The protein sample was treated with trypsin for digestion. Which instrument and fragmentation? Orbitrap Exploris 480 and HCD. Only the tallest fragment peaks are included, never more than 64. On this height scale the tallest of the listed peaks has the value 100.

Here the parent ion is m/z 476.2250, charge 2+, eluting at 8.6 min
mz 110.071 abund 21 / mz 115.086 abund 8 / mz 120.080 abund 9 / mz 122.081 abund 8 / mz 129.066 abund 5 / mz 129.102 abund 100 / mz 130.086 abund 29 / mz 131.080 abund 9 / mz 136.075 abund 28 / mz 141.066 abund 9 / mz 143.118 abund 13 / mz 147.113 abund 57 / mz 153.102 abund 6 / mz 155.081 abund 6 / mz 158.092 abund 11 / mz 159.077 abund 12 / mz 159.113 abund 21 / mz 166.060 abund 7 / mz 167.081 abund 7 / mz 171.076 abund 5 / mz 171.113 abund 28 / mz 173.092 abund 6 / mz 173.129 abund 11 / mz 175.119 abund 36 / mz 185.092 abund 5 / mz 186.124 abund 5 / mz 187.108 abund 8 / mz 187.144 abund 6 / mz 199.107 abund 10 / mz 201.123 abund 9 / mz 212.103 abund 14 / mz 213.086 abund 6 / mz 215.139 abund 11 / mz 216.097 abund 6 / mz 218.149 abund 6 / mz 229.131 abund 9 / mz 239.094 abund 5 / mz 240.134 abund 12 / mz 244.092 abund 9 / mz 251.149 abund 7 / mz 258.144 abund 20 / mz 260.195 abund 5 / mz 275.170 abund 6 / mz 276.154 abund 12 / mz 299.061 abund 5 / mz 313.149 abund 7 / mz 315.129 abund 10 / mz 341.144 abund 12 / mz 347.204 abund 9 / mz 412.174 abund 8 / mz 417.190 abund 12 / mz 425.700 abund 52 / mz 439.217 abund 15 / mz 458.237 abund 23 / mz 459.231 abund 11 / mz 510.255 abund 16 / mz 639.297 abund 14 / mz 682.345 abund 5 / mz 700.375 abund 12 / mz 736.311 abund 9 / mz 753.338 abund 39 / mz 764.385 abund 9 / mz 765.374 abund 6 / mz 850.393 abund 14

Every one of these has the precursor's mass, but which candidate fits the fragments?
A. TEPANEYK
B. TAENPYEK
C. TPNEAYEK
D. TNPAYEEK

C
b and y ions with a match: 4 for A, 6 for B, 10 for C and 7 for D.

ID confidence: high, 99%
Assignments: 147.113: y1, 276.154: y2, 439.217: y3, 510.255: y4, 639.297: y5, 753.338: y6, 850.393: y7, 425.700: y7 2+, 199.107: b2, 313.149: b3, 129.102: y1-H2O, 130.086: y1-NH3, 258.144: y2-H2O, 736.311: y6-NH3, 417.190: y7-NH3 2+, 171.113: a2, 315.129: internal NEA, 341.144: internal PNE, 136.075: imm(Y)